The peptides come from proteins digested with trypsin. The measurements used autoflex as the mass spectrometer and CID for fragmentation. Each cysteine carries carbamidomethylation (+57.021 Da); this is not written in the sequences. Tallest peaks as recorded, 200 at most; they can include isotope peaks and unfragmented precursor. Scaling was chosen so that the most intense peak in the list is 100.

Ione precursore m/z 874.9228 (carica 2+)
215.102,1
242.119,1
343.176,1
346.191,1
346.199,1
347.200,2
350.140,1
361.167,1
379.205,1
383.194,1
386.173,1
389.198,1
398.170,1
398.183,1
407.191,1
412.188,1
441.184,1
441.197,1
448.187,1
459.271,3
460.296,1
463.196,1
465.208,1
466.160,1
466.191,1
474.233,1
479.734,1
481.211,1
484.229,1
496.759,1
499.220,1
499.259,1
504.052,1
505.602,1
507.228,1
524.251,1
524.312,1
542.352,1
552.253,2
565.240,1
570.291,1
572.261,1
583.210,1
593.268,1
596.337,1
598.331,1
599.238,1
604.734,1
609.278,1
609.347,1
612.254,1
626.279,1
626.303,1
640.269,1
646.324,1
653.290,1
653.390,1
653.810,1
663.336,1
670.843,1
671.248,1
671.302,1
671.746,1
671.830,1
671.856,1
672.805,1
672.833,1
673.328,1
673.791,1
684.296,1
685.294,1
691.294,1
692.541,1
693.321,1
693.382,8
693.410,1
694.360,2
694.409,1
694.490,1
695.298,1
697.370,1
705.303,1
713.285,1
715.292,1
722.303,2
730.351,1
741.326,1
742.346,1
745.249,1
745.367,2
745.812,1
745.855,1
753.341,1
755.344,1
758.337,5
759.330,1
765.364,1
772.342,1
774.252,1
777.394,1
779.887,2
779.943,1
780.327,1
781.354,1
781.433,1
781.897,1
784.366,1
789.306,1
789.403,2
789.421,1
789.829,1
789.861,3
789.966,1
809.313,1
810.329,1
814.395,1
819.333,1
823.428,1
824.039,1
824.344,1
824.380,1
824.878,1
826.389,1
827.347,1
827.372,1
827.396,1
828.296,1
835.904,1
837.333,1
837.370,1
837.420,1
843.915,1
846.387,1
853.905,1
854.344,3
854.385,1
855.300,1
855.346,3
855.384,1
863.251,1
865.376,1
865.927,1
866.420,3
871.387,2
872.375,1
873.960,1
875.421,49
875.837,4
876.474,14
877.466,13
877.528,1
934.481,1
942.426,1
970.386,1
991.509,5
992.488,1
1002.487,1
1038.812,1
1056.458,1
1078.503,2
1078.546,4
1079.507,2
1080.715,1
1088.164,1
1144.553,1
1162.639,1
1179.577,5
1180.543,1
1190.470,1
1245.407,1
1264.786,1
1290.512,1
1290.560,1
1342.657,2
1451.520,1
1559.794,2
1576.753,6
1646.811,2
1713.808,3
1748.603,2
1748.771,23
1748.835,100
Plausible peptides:
1) TASFYTSNPSPHLNGR (prob. 99%)
Molecular formula: C76H113N23O25; Calculated mass: 1747.8278 Da; Precursor mass error: +1.9 ppm; Cleavages seen: 11 of 15; Measured neutral mass: 1747.831 Da; Residues the ladder does not order: T1-A2, P9-S10, N14-R16
Explained peaks: 242.119 b3-H2O, 346.191 y3, 398.170 SFY internal, 407.191 b4, 412.188 FYT internal, 459.271 y4, 466.191 YTSN internal, 499.220 SFYT internal, 552.253 b5-H2O, 596.337 y5, 653.290 b6-H2O, 671.302 b6, 671.830 y12²⁺, 693.321 b13-H2O²⁺, 693.382 y6, 745.367 y13²⁺, 758.337 b7, 779.887 y14-H2O²⁺, 865.927 precursor-H2O²⁺, 866.420 precursor-NH3²⁺, 872.375 b8, 877.466 y8, 991.509 y9, 1056.458 b10, 1078.546 y10, 1179.577 y11, 1290.560 b12, 1342.657 y12, 1576.753 y14, 1748.835 precursor